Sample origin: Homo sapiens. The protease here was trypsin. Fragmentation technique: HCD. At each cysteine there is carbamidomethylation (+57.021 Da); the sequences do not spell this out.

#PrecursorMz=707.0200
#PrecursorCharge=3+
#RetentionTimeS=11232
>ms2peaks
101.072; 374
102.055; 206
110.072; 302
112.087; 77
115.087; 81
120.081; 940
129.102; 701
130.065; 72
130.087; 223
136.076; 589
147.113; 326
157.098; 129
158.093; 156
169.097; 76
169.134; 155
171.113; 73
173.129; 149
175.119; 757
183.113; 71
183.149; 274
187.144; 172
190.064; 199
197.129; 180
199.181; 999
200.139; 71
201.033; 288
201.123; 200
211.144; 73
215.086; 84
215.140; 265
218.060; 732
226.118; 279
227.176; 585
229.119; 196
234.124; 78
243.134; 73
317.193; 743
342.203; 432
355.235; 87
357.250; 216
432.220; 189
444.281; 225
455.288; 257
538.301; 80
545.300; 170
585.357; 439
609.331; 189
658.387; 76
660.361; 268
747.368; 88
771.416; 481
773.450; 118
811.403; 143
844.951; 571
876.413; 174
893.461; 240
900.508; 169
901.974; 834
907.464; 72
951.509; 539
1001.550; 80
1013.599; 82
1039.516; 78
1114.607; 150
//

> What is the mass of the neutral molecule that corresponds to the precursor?
2118.038 Da, obtained as 3 × (m/z − 1.00728).

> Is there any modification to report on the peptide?
No modifications to list.

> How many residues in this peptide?
Number of residues: 19.

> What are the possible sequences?
GCVNFEGADRIELLIDAAR
Probability correct: 90%

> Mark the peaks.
{"Imm-E": 102.055, "Imm-R-NH3": 112.087, "Imm-F": 120.081, "y1-NH3": 158.093, "y1": 175.119, "a2": 190.064, "internal LL-CO": 199.181, "internal ID-CO": 201.123, "internal IE-CO": 215.140, "b2": 218.060, "internal LL": 227.176, "internal ID": 229.119, "internal IE": 243.134, "y3": 317.193, "internal LID": 342.203, "y4": 432.220, "internal LLID": 455.288, "y5": 545.300, "y10++": 585.357, "y6": 658.387, "y14++": 771.416, "y15++": 844.951, "y16-NH3++": 893.461, "y8": 900.508, "y16++": 901.974, "y17++": 951.509, "y9": 1013.599}

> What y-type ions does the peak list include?
y1, y3, y4, y5, y6, y8, y9, y10, y14, y15, y16 and y17.